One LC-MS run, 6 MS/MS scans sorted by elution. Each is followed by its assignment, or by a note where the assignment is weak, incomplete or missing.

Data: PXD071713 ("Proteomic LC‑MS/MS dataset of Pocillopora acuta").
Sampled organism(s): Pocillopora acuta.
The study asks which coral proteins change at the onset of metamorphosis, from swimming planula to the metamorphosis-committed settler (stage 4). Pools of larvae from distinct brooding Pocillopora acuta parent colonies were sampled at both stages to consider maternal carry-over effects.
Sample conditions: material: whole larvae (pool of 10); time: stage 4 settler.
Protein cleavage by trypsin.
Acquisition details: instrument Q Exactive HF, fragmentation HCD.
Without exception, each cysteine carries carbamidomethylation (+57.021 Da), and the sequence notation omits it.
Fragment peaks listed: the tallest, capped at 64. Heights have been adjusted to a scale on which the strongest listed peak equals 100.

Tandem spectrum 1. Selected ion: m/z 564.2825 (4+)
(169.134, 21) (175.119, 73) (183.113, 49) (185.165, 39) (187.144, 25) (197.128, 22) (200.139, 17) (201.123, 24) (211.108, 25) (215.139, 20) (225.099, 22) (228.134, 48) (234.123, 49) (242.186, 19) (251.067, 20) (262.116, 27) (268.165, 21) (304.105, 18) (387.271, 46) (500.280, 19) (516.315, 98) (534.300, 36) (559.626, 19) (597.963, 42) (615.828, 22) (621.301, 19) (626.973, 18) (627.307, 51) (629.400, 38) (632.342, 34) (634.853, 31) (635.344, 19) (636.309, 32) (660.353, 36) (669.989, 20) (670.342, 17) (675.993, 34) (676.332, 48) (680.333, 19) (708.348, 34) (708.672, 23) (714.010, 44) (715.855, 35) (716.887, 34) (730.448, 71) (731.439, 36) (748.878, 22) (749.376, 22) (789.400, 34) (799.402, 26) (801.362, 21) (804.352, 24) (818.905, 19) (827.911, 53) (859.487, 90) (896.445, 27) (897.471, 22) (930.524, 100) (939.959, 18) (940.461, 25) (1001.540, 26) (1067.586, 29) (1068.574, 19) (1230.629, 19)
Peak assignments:
175.12 → y1
187.14 → internal TI-CO
197.13 → internal TI-H2O
200.14 → a2
211.11 → b2-NH3
215.14 → internal TI
225.10 → internal SH
228.13 → b2
234.12 → internal NF-CO
262.12 → internal NF
387.27 → y3
516.32 → y4
534.30 → y9^2
597.96 → y15^3
615.83 → y10^2
626.97 → y16^3
627.31 → y16^3 M+1
629.40 → y5
675.99 → y17^3
676.33 → y17^3 M+1
714.01 → y18^3
730.45 → y6
748.88 → y12^2
749.38 → y12^2 M+1
799.40 → y13^2
804.35 → b14-NH3^2
818.91 → y14-H2O^2
827.91 → y14^2
859.49 → y7
896.45 → y15^2
930.52 → y8
939.96 → y16^2
940.46 → y16^2 M+1
1067.59 → y9
Match: LNFSHGTHEYHAETIELVR via the M+1 peak (99%)
Chemical formula: C100H149N29O31
Backbone bonds with an ion: 16 of 18

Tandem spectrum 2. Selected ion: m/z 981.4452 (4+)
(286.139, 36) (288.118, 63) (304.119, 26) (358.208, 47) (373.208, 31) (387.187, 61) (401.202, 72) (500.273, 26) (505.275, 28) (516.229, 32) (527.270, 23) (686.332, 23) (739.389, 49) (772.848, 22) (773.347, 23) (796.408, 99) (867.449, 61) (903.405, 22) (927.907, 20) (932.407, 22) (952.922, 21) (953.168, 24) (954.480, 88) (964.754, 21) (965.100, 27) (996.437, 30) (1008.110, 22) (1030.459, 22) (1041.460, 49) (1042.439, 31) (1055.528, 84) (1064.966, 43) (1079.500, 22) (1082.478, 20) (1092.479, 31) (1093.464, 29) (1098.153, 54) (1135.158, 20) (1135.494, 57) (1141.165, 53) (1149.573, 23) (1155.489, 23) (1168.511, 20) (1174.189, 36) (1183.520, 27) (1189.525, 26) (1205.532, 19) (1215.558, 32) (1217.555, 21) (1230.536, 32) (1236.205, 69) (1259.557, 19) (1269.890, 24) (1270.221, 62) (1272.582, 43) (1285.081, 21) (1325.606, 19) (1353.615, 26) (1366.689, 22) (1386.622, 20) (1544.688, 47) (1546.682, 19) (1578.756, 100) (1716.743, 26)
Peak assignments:
286.14 → internal GEV
288.12 → internal TGE
358.21 → y3
373.21 → a4
387.19 → internal TGEV
401.20 → b4
500.27 → b5
505.28 → y4
686.33 → b7
739.39 → y6
772.85 → y15^2
773.35 → y15^2 M+1
796.41 → y7
867.45 → y8
932.41 → y18^2
954.48 → y9
964.75 → y27^3
996.44 → y19^2
1041.46 → y29^3
1055.53 → y10
1064.97 → y20^2
1098.15 → y31^3
1141.17 → y32^3
1174.19 → y33^3
1215.56 → b12
1217.56 → b23^2
1236.21 → y35^3
1259.56 → b24-NH3^2
1269.89 → y36^3
1270.22 → y36^3 M+1
1272.58 → y12
1285.08 → y24^2
1353.62 → b26^2
1386.62 → y13
1544.69 → y15
1716.74 → y17
Match: ITGEVEGLTEGEHGFHVHQFGDGTNGCTSAGPHFNPK via the M+2 peak (98%)
Chemical formula: C169H246N50O57S
Backbone bonds with an ion: 26 of 36

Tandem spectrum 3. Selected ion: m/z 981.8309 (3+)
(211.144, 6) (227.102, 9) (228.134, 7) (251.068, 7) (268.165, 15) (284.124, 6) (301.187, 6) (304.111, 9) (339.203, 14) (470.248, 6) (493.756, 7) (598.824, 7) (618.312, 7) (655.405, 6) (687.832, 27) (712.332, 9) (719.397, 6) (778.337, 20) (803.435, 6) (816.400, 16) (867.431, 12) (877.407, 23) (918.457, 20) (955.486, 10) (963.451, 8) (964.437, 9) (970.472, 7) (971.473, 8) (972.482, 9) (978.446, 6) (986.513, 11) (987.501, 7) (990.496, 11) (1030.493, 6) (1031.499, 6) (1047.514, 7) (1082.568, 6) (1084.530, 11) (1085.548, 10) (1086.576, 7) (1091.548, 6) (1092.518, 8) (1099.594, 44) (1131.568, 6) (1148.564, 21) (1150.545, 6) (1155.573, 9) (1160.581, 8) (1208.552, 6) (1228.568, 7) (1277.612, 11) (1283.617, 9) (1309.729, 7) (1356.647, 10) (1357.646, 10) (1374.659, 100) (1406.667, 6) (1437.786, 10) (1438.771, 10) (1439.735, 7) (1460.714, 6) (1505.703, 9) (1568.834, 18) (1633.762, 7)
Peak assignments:
211.14 → internal LP
227.10 → internal PE
268.17 → internal PIG
284.12 → internal PEG
301.19 → b3
339.20 → internal PIGA
493.76 → b9^2
598.82 → b11^2
618.31 → y5
655.41 → b6
687.83 → y12^2
719.40 → b14^2
778.34 → y6
877.41 → y7
970.47 → y18-NH3^2
972.48 → y8-H2O
986.51 → b9
990.50 → y8
1082.57 → b10-NH3
1091.55 → y9
1099.59 → b10
1148.56 → y10
1277.61 → y11
1309.73 → b12
1356.65 → y12-H2O
1357.65 → y12-NH3
1374.66 → y12
1437.79 → b14
1505.70 → y13
1568.83 → b15
1633.76 → y15
Match: KATLQIGNCLPIGAMPEGTIVCNVEEK via the M+1 peak (99%)
Chemical formula: C125H212N34O41S3
Backbone bonds with an ion: 15 of 26

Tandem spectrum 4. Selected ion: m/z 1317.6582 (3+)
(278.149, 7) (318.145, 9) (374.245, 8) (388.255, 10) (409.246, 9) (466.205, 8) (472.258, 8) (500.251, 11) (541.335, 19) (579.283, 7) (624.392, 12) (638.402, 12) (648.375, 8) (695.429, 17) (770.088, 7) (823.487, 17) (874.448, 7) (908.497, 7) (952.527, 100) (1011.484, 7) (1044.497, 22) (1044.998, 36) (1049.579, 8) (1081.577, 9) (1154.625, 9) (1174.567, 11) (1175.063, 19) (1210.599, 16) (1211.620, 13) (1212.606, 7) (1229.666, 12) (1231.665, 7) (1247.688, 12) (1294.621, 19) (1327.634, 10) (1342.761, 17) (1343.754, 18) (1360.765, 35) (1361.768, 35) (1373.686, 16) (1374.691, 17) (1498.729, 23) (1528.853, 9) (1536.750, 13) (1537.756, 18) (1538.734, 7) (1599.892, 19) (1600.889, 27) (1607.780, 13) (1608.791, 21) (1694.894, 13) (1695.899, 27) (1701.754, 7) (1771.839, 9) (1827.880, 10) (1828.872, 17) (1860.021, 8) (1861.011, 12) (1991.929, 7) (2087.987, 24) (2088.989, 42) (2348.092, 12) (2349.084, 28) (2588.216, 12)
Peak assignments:
541.34 → y5
1608.79 → y15
Match: SISPIELENTVLGQYIGNPDAEGDGKFGYLDDPTVPK via the M+2 peak (45%); alternatively SISPIELENTVLGQYIGN(deam)PDAEGDGKFGYLDDPTVPK via the M+1 peak (5%)
A deamidated peptide is hard to tell from a heavier isotope of the unmodified one.

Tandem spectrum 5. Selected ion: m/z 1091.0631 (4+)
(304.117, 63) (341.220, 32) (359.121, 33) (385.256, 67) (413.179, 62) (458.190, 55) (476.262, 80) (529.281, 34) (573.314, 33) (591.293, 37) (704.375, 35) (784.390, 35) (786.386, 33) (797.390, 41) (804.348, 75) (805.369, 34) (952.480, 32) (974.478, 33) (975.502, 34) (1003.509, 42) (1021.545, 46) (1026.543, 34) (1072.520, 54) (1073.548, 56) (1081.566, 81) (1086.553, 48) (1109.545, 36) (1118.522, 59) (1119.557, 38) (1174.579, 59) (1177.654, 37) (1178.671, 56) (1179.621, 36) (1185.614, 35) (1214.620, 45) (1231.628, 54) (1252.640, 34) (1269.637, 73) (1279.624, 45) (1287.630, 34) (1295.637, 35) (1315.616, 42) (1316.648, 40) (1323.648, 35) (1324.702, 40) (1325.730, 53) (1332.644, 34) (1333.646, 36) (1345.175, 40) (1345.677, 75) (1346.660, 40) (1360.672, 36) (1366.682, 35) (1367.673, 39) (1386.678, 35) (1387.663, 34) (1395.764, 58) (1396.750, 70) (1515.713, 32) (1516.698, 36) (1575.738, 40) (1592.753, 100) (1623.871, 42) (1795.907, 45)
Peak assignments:
341.22 → internal QLV
458.19 → internal IDDN
476.26 → y4
591.29 → y5
704.38 → y6
1021.55 → y9
1086.55 → b10
1174.58 → y21^2
1185.61 → b11
1295.64 → y23^2
1345.18 → y24^2
1345.68 → y24^2 M+1
1366.68 → y12
1367.67 → y12 M+1
1387.66 → b13
1575.74 → y14-NH3
1592.75 → y14
Match: VKQVMDSGQLVSDALVVELIDDNLGKPECANGFLLDGFPR via the M+2 peak (85%)
Chemical formula: C191H308N50O62S2
Backbone bonds with an ion: 12 of 39

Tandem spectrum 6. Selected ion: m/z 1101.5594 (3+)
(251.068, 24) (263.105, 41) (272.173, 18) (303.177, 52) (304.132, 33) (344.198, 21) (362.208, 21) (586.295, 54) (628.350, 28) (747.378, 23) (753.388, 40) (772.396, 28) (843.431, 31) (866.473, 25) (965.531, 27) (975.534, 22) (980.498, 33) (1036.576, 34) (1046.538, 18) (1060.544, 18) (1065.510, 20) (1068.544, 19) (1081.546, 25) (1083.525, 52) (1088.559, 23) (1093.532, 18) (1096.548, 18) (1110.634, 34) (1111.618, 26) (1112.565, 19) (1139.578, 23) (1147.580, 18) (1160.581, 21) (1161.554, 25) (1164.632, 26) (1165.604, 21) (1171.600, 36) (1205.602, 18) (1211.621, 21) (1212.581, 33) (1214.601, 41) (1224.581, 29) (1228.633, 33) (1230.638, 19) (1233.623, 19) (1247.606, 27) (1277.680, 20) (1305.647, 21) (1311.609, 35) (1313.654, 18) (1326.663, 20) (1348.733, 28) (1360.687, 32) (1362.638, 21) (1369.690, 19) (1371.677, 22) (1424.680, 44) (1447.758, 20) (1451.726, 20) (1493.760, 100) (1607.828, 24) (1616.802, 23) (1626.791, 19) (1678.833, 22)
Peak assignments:
303.18 → y2
344.20 → b3-H2O
362.21 → b3
586.30 → y5
747.38 → y14^2
772.40 → y7
843.43 → y8
980.50 → y9
1081.55 → y10
1205.60 → y23-NH3^2
1212.58 → y11
1305.65 → y25-NH3^2
1369.69 → y26-H2O^2
1447.76 → b14-H2O
1493.76 → y14
Match: LFTLAESLGGFESLTELPAIMTHASVPADQR via the M+1 peak (90%)
Chemical formula: C147H233N37O47S
Backbone bonds with an ion: 9 of 30